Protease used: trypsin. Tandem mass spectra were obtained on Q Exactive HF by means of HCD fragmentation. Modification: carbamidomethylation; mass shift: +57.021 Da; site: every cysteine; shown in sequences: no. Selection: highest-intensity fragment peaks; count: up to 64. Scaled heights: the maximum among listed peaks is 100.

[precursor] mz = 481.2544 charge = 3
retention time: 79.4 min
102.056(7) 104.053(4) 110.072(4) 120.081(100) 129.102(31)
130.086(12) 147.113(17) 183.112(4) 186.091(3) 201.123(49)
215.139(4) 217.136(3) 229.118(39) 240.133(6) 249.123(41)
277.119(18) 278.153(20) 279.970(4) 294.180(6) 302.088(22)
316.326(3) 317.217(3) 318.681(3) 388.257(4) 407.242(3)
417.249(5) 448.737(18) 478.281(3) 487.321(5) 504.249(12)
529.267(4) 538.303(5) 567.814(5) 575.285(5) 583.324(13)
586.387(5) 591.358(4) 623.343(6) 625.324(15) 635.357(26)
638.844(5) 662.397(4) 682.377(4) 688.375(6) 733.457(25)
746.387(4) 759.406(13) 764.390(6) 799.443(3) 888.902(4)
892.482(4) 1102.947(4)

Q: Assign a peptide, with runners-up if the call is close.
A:
1) FEVGIHALAPEMK 0.99

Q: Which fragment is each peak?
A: 147.113 y1, 278.153 y2, 504.249 y4, 575.285 y5, 688.375 y6, 759.406 y7, 448.737 y8++, 583.324 y11++, 277.119 b2, 129.102 y1-H2O, 130.086 y1-NH3, 638.844 y12-H2O++, 249.123 a2, 201.123 int. EV-CO, 229.118 int. EV, 407.242 int. VGIH, 102.056 immonium E, 104.053 immonium M, 110.072 immonium H, 120.081 immonium F

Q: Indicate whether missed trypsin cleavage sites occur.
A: It has none.